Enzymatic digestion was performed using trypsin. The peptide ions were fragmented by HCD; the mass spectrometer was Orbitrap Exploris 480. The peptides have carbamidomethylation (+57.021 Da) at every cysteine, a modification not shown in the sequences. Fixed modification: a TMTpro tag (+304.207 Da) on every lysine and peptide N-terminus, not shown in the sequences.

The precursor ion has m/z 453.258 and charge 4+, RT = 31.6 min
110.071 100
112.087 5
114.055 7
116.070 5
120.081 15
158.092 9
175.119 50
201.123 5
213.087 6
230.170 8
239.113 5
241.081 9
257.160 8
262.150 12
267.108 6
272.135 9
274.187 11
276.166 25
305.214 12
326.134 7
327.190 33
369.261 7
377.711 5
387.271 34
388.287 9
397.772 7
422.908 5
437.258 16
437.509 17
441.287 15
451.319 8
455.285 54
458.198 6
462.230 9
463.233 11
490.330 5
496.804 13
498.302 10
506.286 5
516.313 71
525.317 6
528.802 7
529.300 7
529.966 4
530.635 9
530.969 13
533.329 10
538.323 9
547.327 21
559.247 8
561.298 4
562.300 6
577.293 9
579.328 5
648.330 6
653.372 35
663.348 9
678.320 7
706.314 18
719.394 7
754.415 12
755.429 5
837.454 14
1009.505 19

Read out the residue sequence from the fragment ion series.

The precursor appears at m/z 453.258 with charge 4+; its neutral mass is 1809.003 Da.

The y ions, taken from the C-terminus, build up from water plus a proton (19.018):
y1 175.119: +156.101 = R
y2 274.187: +99.068 = V
y3 387.271: +113.084 = L/I
y4 516.313: +129.042 = E
y5 653.372: +137.059 = H
y6 754.415: +101.043 = T
Gap from the last y ion to MH+: 1055.60 = residues not identified by this step

Result: (1055.60 Da)THELVR, incomplete where a mass is shown. Any L could be I.

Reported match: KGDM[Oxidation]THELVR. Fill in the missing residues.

1055.60 = [TMTpro]-K[TMTpro]GDM[Oxidation] (calculated 1055.593)
The peptide's calculated mass is 1809.006 Da.

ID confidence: 99%
Explained peaks: {"y1": 175.119, "y2": 274.187, "y3": 387.271, "y4": 516.313, "y5": 653.372, "y5++": 327.190, "y6": 754.415, "y6++": 377.711, "b1++": 369.261, "b2++": 397.772, "b3++": 455.285, "b4++": 528.802, "b5++": 579.328, "y1-NH3": 158.092, "y2-NH3": 257.160, "y4-H2O": 498.302, "y7-CH4SO": 837.454, "y9-CH4SO": 1009.505, "precursor-CH4SO++++": 437.258, "TH internal": 239.113, "HE internal": 267.108, "immonium H": 110.071, "immonium R-NH3": 112.087, "tag ion": 305.214, "precursor-CH4SO++++ iso1": 437.509, "b4++ iso1": 529.300}